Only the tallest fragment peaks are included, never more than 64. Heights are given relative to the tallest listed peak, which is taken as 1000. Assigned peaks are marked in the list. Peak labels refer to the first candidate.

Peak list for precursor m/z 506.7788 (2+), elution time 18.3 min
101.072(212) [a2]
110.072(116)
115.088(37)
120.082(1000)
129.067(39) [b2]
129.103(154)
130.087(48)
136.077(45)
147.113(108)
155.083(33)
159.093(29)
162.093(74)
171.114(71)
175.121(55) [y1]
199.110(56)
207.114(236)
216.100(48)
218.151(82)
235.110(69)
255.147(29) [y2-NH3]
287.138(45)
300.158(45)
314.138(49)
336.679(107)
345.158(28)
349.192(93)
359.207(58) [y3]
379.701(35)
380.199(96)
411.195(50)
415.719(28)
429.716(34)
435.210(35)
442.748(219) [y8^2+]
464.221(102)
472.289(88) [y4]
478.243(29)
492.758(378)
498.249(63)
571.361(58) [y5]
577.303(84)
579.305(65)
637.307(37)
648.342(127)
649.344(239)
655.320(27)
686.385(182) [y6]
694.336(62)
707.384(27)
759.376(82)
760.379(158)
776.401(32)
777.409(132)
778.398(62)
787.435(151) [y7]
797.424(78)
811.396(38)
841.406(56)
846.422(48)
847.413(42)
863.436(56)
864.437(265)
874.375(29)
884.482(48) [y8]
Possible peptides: {"GAPTDVLSPR": "99%"}
Formula: C43H73N13O15 | Mass error: +8.0 ppm | Backbone bonds with an ion: 7 of 9 | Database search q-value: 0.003 | Measured neutral mass: 1011.543 Da | Residues whose order the peaks leave open: G1-A2, S8-P9

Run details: The sample material stems from Desulfofundulus sp. TPOSR. Sample details: strain: TPOSR (DSM 110707); genome: GCF_011393055.1; material: cells; treatment: methanol (20 mM) as electron donor; time: mid-exponential phase. The protease here was trypsin. Setup: Orbitrap Exploris 480, HCD.